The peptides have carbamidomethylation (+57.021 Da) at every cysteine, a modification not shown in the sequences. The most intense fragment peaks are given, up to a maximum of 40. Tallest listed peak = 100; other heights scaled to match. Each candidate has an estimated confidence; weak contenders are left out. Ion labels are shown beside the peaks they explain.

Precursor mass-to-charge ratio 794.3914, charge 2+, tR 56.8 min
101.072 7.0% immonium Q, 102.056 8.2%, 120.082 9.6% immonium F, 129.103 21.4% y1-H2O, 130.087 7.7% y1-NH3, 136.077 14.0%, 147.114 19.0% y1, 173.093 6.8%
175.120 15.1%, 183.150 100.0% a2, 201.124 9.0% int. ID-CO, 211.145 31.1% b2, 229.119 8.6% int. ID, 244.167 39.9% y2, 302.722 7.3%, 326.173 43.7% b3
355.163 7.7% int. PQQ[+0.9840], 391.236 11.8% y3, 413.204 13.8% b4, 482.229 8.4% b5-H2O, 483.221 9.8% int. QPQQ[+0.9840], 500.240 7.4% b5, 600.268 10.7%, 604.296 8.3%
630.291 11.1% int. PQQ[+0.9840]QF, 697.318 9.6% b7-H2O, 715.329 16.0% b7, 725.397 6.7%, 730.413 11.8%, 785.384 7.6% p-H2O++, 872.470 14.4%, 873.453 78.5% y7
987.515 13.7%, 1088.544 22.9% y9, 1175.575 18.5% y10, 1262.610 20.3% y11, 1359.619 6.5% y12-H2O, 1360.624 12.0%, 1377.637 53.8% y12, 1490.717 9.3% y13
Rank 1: PIDSSSQPQQ[+0.9840]QFPK
Assignment confidence: 0.35
Close rivals: PIDSSSQPQQQ[+0.9840]FPK (0.35); PIDSSSQPQ[+0.9840]QQFPK (0.30)
These differ only in where the modification sits.
Protein: Zinc finger protein 185 (ZNF185, O15231)
Protein positions: 94-107

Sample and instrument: Sample species: Homo sapiens. The sample: material: saliva; clinical group: healthy; fraction: 7. Cleavage enzyme: trypsin. Precursor fragmentation: HCD.